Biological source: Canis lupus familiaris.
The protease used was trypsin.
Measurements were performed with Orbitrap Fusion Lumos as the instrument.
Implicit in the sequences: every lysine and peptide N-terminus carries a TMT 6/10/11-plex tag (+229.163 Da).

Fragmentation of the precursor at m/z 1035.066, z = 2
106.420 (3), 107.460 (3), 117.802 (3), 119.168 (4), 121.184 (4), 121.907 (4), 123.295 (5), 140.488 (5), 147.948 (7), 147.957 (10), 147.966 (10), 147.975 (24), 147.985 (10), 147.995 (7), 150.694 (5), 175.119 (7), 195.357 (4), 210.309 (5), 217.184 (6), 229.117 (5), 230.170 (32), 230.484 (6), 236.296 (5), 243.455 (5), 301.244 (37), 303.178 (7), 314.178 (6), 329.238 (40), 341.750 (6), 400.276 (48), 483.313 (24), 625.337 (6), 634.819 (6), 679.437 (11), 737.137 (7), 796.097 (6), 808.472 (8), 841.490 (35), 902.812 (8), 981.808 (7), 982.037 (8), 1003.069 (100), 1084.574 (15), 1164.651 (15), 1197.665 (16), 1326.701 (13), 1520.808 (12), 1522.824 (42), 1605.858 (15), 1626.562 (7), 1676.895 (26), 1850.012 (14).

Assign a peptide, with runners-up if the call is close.
VAM[+15.9949]PVELNEPLNTLQR (99%)

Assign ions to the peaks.
p-CH4SO++ at 1003.069, b2 at 400.276, y13 at 1522.824, b1 at 329.238, a1 at 301.244, y7 at 841.490, intact tag at 230.170, y15-CH4SO at 1676.895, b3-CH4SO at 483.313, y10 at 1197.665, y14-CH4SO at 1605.858, y9 at 1084.574, b9-CH4SO at 1164.651, y11 at 1326.701, b5-CH4SO at 679.437, b6-CH4SO at 808.472, y1 at 175.119, y2 at 303.178